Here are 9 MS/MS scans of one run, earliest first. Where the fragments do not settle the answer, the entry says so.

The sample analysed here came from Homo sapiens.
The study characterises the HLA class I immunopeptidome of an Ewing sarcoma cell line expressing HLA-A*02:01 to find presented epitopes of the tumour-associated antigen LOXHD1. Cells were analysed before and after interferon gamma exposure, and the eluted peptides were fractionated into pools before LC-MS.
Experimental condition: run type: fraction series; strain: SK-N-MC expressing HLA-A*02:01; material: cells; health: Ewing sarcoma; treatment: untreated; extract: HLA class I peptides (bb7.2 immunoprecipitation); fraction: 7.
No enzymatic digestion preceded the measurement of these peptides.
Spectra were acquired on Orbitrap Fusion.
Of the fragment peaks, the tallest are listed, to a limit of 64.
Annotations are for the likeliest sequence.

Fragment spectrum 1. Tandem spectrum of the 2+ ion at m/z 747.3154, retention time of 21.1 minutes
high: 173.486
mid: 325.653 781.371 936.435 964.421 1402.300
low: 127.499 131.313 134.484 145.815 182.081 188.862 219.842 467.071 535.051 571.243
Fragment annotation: no ion series assigned
Best candidate: no confident match

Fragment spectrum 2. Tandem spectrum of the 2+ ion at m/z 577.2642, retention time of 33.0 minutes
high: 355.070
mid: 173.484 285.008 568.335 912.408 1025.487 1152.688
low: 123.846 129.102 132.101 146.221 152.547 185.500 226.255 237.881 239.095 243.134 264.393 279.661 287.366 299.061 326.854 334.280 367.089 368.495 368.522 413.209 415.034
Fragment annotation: no ion series assigned
Best candidate: unknown

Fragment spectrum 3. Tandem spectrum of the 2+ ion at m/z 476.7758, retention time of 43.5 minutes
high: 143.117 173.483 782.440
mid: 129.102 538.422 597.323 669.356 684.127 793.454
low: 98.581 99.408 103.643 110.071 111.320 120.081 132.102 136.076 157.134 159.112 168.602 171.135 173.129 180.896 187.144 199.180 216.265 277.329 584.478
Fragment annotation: no ion series assigned
Best candidate: unidentified

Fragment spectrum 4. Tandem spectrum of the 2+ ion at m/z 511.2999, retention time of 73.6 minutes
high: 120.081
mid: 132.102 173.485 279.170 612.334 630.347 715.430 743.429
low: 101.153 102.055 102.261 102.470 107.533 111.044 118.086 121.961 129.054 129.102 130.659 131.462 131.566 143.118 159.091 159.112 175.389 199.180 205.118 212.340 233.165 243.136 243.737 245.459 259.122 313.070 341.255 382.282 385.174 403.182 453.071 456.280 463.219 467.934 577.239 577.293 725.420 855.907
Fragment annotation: no ion series assigned
Best candidate: no reliable match

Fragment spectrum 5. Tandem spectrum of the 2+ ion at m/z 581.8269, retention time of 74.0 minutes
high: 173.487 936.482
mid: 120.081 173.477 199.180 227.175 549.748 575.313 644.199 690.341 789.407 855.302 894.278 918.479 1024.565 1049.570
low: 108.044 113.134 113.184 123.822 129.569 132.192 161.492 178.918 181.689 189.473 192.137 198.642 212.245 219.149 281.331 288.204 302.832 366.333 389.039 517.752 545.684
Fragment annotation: 288.204 is y2, 575.313 is y5, 690.341 is y6, 789.407 is y7, 936.482 is y8, 1049.570 is y9, 227.175 is b2, 918.479 is y8-H2O, 199.180 is a2, 120.081 is F immonium
Best candidate: ILFVDTADRL
Confidence: 0.99

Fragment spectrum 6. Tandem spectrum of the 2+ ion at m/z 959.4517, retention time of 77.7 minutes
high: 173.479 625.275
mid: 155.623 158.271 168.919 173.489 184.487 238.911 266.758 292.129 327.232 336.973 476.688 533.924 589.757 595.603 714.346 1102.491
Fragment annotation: no ion series assigned
Best candidate: unassigned

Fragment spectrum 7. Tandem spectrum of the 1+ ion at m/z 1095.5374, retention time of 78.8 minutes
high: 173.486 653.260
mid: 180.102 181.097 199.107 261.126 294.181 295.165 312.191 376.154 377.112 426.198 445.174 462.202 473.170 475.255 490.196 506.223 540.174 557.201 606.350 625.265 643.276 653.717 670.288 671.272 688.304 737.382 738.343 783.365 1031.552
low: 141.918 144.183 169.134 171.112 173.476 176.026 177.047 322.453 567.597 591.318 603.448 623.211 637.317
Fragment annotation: 295.165 is y2, 606.350 is y5, 261.126 is b2, 376.154 is b3, 490.196 is b4, 426.198 is b4-CH4SO, 473.170 is b4-NH3, 670.288 is b6-H2O, 671.272 is b6-NH3, 737.382 is b7-CH4SO, 783.365 is b7-H2O, 462.202 is a4, 1031.552 is precursor-CH4SO, 294.181 is int PTL-H2O, 312.191 is int PTL, 377.112 is int M(+15.99)DN, 475.255 is int PTLY
Best candidate: LM(+15.99)DNPTLYL
Confidence: 0.99

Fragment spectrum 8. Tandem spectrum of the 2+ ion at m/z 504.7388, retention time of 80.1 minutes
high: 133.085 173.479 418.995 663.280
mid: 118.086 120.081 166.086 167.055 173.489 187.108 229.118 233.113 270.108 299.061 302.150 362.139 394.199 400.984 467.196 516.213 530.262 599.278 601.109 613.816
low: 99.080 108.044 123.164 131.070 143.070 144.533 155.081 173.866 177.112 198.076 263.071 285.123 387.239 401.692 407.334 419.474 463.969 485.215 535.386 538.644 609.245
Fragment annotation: 118.086 is y1, 233.113 is y2, 362.139 is b3, 516.213 is b5, 663.280 is b6, 599.278 is b6-CH4SO, 270.108 is int DPG, 302.150 is int PGF, 530.262 is int PGFLD, 120.081 is F immonium
Best candidate: VM(+15.99)DPGFLDV
Confidence: 0.85
Other candidates: other - 0.15

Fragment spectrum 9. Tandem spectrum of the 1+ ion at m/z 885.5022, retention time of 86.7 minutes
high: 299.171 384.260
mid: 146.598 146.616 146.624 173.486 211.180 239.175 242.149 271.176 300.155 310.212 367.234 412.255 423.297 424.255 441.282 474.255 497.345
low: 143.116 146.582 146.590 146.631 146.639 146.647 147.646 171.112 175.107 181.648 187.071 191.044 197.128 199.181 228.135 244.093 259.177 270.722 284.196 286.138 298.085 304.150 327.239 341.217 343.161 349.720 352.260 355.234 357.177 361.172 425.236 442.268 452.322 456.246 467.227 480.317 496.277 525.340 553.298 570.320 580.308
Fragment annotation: 175.107 is y2, 304.150 is y3, 361.172 is y4, 474.255 is y5, 171.112 is b2, 242.149 is b3, 299.171 is b4, 412.255 is b5, 525.340 is b6, 286.138 is y3-H2O, 343.161 is y4-H2O, 456.246 is y5-H2O, 143.116 is a2, 271.176 is a4, 384.260 is a5, 497.345 is a6, 244.093 is int GEG, 284.196 is int GLL, 300.155 is int LGE, 341.217 is int GLLG, 355.234 is int LAGL, 357.177 is int LGEG
Best candidate: GLAGLLGEGV
Confidence: 0.60
Other candidates: GLQILENV - 0.15; LQGLINDL - 0.15; AVQLLGVEG - 0.05
The fragments do not clearly separate these candidates.